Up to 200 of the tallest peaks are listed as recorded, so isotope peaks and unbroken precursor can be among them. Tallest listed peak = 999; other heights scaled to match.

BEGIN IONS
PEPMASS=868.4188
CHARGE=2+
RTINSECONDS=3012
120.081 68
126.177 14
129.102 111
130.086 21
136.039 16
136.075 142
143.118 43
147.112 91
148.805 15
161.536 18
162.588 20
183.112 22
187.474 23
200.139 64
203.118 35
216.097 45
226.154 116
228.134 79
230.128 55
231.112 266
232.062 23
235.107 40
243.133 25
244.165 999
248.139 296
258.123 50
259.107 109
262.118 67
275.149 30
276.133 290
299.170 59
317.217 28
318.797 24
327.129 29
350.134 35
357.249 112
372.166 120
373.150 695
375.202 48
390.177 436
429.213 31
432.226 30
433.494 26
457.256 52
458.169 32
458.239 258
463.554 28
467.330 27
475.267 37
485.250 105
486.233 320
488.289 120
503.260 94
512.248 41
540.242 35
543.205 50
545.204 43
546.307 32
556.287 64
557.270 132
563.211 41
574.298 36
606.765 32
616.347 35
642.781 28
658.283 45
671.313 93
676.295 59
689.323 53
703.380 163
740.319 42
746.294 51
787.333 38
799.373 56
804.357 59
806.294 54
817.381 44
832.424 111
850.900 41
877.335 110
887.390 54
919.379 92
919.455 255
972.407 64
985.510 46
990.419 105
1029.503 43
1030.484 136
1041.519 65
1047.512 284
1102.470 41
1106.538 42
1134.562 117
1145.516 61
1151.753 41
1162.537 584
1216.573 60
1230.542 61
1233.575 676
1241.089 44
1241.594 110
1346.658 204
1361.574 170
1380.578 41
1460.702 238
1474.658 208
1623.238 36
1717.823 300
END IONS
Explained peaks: 147.112 (y(1) +K); 244.165 (y(2) +P); 357.249 (y(3) +I); 488.289 (y(4) +M); 616.347 (y(5) +Q); 703.380 (y(6) +S); 832.424 (y(7) +E); 919.455 (y(8) +S); 1047.512 (y(9) +Q); 1162.537 (y(10) +D); 1233.575 (y(11) +A); 1346.658 (y(12) +L); 1460.702 (y(13) +N); 276.133 (b(2) +QF); 390.177 (b(3) +N); 503.260 (b(4) +L); 574.298 (b(5) +A); 689.323 (b(6) +D); 817.381 (b(7) +Q); 129.102 (y(1)-H2O); 130.086 (y(1)-NH3); 226.154 (y(2)-H2O); 1029.503 (y(9)-H2O); 1030.484 (y(9)-NH3); 1145.516 (y(10)-NH3); 258.123 (b(2)-H2O); 259.107 (b(2)-NH3); 372.166 (b(3)-H2O); 373.150 (b(3)-NH3); 485.250 (b(4)-H2O); 486.233 (b(4)-NH3); 556.287 (b(5)-H2O); 557.270 (b(5)-NH3); 671.313 (b(6)-H2O); 799.373 (b(7)-H2O); 887.390 (b(8)-NH3); 1102.470 (b(10)-H2O); 1230.542 (b(11)-H2O); 1361.574 (b(12)-H2O); 1474.658 (b(13)-H2O); 248.139 (a(2)); 475.267 (a(4)); 200.139 (int. NL-CO); 216.097 (int. QS); 228.134 (int. NL); 262.118 (int. FN); 299.170 (int. NLA); 375.202 (int. FNL); 120.081 (F immonium)
Proposed sequence: QFNLADQSESQMIPK - almost certain, 99%
PTMs: none
Monoisotopic mass: 1734.8247 Da
Mass error: -0.9 ppm
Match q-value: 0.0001
Measured neutral mass: 1734.823 Da
Order not fixed by the main ion series: Q1-F2

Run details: Biological source: Staphylococcus aureus. Conditions of this sample: extract: insoluble protein fraction, trypsin digest. The proteins were cleaved with trypsin. Instrument: Q Exactive.